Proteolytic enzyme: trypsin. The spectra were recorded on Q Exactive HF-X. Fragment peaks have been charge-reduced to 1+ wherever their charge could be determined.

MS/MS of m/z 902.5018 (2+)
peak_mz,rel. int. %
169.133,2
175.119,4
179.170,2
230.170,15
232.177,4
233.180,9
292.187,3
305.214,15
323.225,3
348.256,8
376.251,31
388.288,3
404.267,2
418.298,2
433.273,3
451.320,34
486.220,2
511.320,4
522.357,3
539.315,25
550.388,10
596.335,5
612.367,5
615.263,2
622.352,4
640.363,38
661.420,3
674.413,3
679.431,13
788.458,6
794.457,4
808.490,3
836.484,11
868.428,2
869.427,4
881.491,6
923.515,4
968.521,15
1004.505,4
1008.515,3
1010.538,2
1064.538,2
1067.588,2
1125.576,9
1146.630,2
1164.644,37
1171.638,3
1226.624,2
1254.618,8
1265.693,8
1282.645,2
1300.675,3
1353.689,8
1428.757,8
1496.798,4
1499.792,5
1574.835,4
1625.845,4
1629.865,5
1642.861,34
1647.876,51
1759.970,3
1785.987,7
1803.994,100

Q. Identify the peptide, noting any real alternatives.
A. [TMTpro]-AYTPVSSDEVK[TMTpro] (confidence 99%)

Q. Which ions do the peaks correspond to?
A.
451.320	y1
550.388	y2
679.431	y3
794.457	y4
881.491	y5
968.521	y6
1067.588	y7
1164.644	y8
1265.693	y9
1428.757	y10
376.251	b1
539.315	b2
640.363	b3
836.484	b5
923.515	b6
1125.576	b8
1254.618	b9
1353.689	b10
661.420	y3-H2O
1146.630	y8-H2O
622.352	b3-H2O
348.256	a1
511.320	a2
612.367	a3
808.490	a5
1226.624	a9
1803.994	precursor
486.220	int. PVSSD
615.263	int. PVSSDE
305.214	tag ion

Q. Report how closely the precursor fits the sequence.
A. The computed m/z is 902.5028; the error is therefore -1.2 ppm.

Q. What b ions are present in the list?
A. b1, b2, b3, b5, b6, b8, b9 and b10.

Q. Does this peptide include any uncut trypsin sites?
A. None present.

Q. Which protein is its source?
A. NADH-cytochrome b5 reductase (LOC103068153, A0A9F2KVQ5), residues 97 to 107.